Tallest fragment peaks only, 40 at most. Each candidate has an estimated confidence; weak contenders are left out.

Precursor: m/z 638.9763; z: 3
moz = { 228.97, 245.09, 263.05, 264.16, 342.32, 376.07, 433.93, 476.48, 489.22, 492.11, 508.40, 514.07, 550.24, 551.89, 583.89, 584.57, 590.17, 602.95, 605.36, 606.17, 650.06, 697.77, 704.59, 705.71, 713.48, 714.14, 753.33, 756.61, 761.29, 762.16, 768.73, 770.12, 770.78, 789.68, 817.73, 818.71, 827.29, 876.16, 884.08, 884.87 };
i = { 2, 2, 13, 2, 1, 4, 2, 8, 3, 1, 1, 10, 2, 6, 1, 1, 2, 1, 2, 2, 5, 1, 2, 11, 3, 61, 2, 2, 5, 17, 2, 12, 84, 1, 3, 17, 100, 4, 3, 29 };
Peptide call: QARQKAQGDDEAQIIDE
Match confidence: very strong, 99%
PTMs: none
Formula: C77H127N25O32
Intensity explained: 80%
Cleavages seen: 4 of 16
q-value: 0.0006
From protein: Lysine--tRNA ligase, cytoplasmic (krs1, Q9UUE6)
Residues: 519-535
Order not fixed by the main ion series: Q1-A12, D16-E17
Peak identities: 263.05: y2, 376.07: y3, 489.22: y4, 650.06: b12(2+), 714.14: b13(2+), 770.78: b14(2+), 514.07: b14(3+), 827.29: b15(2+), 245.09: y2-H2O, 762.16: b14-NH3(2+), 818.71: b15-NH3(2+), 884.87: b16(2+) or y16-H2O(2+)

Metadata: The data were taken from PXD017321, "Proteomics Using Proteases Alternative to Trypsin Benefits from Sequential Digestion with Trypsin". The sample was obtained from Schizosaccharomyces pombe OY26. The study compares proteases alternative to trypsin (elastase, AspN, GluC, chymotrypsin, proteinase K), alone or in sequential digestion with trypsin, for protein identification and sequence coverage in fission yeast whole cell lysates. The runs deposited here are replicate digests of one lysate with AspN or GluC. The sample: strain: oy26; material: whole cell lysate; extract: in-gel digest with GluC. The protease used was Glu-C. Fragment spectra were generated by CID and measured on LTQ Orbitrap Elite. Fragment masses are of low resolution, good to about 0.5 m/z.